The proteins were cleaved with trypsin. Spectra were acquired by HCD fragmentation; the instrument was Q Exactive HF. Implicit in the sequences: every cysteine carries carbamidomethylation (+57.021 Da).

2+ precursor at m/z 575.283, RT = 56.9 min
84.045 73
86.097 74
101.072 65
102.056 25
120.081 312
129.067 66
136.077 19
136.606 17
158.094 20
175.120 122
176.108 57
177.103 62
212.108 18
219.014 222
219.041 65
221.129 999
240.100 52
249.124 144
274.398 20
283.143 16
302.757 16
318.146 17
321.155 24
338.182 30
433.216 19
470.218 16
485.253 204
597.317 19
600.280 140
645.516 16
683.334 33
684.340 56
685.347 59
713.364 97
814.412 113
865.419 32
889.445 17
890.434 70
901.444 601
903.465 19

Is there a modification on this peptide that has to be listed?
None to report.

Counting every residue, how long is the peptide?
9 residues.

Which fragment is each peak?
y1 +R 175.120, y2 +Y 338.182, y3 +F 485.253, y4 +D 600.280, y5 +L 713.364, y6 +T 814.412, y7 +S 901.444, b2 +TF 249.124, y1-17 158.094, y2-17 321.155, b3-18 318.146, a2 221.129, L/I immonium 86.097, F immonium 120.081, Y immonium 136.077

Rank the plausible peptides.
  TFSTLDFYR (prob. 0.99)

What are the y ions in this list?
y1, y2, y3, y4, y5, y6 and y7.

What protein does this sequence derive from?
Large ribosomal subunit protein mL38 (mRpL38, Q9VY48), residues 283 to 291.